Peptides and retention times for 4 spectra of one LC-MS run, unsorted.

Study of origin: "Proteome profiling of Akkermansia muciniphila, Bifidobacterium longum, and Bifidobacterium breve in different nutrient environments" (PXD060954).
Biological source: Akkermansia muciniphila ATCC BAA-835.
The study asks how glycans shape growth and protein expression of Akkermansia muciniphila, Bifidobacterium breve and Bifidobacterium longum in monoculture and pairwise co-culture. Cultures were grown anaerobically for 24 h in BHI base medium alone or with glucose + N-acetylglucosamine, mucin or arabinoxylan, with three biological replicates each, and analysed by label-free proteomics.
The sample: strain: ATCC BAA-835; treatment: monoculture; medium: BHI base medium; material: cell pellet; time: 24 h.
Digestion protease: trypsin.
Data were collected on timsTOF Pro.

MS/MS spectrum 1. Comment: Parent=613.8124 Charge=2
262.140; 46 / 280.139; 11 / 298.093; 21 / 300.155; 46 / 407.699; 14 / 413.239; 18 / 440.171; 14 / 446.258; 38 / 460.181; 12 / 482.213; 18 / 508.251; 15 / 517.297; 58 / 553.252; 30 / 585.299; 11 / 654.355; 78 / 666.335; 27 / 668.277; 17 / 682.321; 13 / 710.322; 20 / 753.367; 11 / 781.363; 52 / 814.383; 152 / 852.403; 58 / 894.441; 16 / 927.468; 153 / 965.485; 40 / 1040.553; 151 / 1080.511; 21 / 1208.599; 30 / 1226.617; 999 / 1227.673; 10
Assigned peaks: 262.140 (y2) | 446.258 (y4) | 517.297 (y5) | 654.355 (y6) | 814.383 (y7) | 407.699 (y7++) | 927.468 (y8) | 1040.553 (y9) | 585.299 (y10++) | 300.155 (b3) | 413.239 (b4) | 710.322 (b6) | 781.363 (b7) | 852.403 (b8) | 965.485 (b9) | 1080.511 (b10) | 753.367 (a7) | 1226.617 (precursor) | 280.139 (internal HAA) | 298.093 (internal C(cam)H) | 440.171 (internal C(cam)HAA) | 482.213 (internal LC(cam)HA)
Interpretation: GEILC(cam)HAAIDK
Est. probability: 99%
Elution time: 17.2 minutes

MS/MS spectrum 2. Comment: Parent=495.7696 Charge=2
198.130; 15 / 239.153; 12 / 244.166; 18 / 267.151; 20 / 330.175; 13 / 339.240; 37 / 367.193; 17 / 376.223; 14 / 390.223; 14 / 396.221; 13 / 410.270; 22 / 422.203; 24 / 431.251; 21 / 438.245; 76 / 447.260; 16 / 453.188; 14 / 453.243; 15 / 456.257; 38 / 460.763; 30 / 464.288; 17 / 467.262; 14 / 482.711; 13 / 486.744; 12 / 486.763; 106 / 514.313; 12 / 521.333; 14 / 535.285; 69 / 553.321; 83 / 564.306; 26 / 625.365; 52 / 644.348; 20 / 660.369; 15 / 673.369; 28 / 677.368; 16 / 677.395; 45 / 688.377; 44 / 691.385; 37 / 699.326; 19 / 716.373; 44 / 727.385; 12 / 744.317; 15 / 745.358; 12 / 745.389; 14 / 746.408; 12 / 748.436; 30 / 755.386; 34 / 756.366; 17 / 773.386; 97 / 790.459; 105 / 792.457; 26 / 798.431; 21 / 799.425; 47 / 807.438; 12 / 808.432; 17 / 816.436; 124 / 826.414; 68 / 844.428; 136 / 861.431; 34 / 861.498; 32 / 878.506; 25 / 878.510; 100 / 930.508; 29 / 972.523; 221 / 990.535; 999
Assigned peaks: 535.285 (y5) | 691.385 (y6) | 790.459 (y7) | 861.498 (y8) | 431.251 (y8++) | 456.257 (b4) | 716.373 (b6) | 773.386 (b7) | 844.428 (b8) | 438.245 (b4-H2O) | 755.386 (b7-H2O) | 756.366 (b7-NH3) | 826.414 (b8-H2O) | 688.377 (a6) | 816.436 (a8) | 486.763 (precursor-H2O++) | 990.535 (precursor)
Interpretation: EAVRPYGAK
Est. probability: 99%
Elution time: 10.6 minutes

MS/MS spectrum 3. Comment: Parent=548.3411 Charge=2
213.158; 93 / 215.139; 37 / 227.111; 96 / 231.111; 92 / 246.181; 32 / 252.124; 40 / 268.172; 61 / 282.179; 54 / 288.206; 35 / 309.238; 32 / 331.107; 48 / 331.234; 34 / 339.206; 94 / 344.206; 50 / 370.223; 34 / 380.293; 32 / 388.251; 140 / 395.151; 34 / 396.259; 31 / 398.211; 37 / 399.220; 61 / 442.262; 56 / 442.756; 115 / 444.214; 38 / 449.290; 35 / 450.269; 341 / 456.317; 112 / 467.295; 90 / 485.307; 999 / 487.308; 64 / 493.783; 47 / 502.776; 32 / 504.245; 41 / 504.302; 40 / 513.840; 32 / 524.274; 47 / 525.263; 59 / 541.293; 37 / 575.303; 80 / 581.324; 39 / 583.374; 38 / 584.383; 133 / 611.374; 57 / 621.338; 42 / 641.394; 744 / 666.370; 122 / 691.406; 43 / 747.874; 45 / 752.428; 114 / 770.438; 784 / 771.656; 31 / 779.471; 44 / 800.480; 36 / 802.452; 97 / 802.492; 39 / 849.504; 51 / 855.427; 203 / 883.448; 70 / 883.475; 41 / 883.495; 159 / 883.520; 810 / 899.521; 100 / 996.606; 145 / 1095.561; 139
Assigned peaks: 331.234 (y3) | 388.251 (y4) | 485.307 (y5) | 584.383 (y6) | 641.394 (y7) | 770.438 (y8) | 883.520 (y9) | 442.262 (y9++) | 996.606 (y10) | 213.158 (b2) | 611.374 (b6) | 752.428 (y8-H2O) | 399.220 (internal LEGV)
Interpretation: VLLEGVPGLAK
Est. probability: 99%
Elution time: 19.3 minutes

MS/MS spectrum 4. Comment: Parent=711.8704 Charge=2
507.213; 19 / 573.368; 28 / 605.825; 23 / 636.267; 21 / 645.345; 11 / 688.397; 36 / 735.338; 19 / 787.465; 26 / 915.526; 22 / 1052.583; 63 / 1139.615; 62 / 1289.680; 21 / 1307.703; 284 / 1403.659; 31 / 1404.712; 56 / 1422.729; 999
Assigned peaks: 573.368 (y5) | 688.397 (y6) | 787.465 (y7) | 915.526 (y8) | 1052.583 (y9) | 1139.615 (y10) | 605.825 (y11++) | 1307.703 (y12) | 636.267 (b6) | 735.338 (b7) | 1289.680 (y12-H2O) | 645.345 (y12-H2O++) | 1422.729 (precursor)
Interpretation: DPASHQVDIALTR
Est. probability: 99%
Elution time: 13.6 minutes